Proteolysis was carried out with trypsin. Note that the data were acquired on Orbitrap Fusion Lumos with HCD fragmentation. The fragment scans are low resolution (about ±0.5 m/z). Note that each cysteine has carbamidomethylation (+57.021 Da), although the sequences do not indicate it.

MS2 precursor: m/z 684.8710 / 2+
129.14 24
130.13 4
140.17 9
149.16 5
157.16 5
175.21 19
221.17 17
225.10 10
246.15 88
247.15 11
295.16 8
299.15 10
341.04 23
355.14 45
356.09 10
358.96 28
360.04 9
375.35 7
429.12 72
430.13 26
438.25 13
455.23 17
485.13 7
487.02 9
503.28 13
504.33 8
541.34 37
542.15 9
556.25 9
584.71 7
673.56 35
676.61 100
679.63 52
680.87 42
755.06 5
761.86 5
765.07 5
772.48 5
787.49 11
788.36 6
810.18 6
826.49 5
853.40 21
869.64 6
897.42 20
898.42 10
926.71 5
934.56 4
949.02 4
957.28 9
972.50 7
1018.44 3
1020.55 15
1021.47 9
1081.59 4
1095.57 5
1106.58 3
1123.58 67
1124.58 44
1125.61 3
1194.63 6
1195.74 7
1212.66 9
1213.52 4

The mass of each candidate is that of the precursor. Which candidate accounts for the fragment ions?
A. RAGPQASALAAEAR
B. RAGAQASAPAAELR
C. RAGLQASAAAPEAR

C

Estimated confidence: 99%
Peak labels: 246.15 is y2, 1123.58 is b12, 1124.58 is b12 isotope, 129.14 is a1, 897.42 is b10, 175.21 is y1, 455.23 is y4-NH3, 898.42 is b10 isotope, 1212.66 is y13, 1195.74 is y13-NH3, 375.35 is y3, 157.16 is y1-H2O, 1095.57 is a12, 772.48 is y8, 1213.52 is y13 isotope, 1106.58 is b12-NH3